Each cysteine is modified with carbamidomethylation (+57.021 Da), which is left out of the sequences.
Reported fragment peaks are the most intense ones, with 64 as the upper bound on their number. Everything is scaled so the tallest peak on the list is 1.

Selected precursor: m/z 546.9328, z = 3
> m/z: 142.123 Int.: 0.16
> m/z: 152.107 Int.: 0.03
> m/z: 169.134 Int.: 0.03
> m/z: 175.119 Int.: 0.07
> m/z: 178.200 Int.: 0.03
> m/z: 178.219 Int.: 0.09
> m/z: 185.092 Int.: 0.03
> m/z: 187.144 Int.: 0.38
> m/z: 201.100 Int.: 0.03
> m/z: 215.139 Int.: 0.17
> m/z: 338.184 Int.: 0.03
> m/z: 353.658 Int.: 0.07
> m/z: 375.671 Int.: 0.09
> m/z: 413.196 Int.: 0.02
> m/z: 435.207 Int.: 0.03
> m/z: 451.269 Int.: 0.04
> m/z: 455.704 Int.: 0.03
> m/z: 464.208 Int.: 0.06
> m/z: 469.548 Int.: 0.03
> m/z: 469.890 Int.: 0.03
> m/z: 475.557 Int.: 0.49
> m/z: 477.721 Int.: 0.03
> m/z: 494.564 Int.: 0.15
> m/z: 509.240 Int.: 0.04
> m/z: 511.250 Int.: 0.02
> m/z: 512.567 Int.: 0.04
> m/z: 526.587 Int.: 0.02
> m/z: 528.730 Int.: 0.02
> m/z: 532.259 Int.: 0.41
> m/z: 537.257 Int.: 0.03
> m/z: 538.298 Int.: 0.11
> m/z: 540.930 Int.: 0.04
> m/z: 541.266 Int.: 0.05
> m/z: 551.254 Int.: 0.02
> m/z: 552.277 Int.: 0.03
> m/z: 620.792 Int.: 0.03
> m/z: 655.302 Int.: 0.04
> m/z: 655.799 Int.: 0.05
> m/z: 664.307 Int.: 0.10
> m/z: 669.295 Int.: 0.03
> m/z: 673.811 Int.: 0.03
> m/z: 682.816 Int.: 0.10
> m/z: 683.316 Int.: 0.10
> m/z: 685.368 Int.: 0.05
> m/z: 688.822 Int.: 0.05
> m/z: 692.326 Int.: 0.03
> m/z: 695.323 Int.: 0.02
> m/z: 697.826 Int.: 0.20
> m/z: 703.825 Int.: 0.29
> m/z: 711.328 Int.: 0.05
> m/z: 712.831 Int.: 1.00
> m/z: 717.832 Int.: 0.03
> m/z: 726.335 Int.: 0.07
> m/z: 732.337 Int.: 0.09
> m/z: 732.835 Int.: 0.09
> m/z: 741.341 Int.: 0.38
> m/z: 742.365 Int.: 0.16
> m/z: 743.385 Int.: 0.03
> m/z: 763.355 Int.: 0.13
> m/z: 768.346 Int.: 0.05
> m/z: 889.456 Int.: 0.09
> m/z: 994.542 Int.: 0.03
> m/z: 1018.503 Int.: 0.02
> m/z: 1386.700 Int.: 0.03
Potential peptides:
#1 ITPSLAEFGFSLYR + a calcium ion in place of two protons (+37.947 Da) (site open) | strong, 90%
Ions assigned:
- y1, 175.119
- y2, 338.184
- y3, 451.269
- y4, 538.298
- y5, 685.368
- y7, 889.456
- y8++, 528.730
- y10++, 620.792
- y11++, 664.307
- y12++, 712.831
- y12+++, 475.557
- y13++, 763.355
- y13+++, 509.240
- b2, 215.139
- y11-H2O++, 655.302
- y11-NH3++, 655.799
- y12-H2O++, 703.825
- b7-H2O, 732.337
- a2, 187.144
- precursor-H2O+++, 540.930
- precursor-NH3+++, 541.266
- PS internal, 185.092

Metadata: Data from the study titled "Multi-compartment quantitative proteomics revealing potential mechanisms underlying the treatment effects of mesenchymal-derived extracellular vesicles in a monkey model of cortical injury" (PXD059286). The origin of the sample is Macaca mulatta. The digestion used trypsin. Fragment spectra were generated by HCD and measured on Orbitrap Fusion Lumos.